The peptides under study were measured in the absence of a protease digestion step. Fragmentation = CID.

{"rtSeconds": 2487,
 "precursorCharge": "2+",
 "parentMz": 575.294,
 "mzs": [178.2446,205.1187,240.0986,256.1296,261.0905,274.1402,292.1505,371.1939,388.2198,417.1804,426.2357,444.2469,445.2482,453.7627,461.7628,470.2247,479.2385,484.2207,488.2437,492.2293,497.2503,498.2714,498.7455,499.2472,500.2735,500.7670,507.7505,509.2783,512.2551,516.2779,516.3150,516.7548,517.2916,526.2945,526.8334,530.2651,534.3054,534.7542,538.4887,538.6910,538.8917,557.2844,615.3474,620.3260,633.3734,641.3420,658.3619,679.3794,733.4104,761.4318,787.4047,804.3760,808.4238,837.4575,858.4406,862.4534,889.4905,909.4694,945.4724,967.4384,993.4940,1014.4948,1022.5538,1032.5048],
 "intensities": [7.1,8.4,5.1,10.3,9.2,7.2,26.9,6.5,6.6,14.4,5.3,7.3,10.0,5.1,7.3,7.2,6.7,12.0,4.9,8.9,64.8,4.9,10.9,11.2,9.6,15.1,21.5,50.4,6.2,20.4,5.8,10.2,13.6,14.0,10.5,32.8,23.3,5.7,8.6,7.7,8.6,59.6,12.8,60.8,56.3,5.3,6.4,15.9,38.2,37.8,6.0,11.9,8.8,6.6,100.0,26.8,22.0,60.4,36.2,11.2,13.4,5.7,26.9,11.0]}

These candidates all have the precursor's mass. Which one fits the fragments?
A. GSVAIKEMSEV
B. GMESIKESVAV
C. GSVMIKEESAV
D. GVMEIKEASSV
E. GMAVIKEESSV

Which one? D, GVMEIKEASSV.

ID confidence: 99%
Explained peaks: 205.1187 y2, 261.0905 int. ME, 274.1402 y3-H2O, 292.1505 y3, 417.1804 b4, 488.2437 y9-H2O++, 492.2293 y5, 497.2503 y9++, 500.2735 int. EIKE, 507.7505 b10-H2O++, 512.2551 b5-H2O, 516.7548 b10++, 530.2651 b5, 620.3260 y6, 658.3619 b6, 733.4104 y7, 787.4047 b7, 858.4406 b8, 862.4534 y8, 945.4724 b9, 993.4940 y9, 1014.4948 b10-H2O, 1032.5048 b10
Probably co-isolated: RYTIVQQQI (2+), giving 388.2198 y3, 516.2779 y4, 534.3054 b4, 615.3474 y5, 633.3734 b5, 761.4318 b6, 889.4905 b7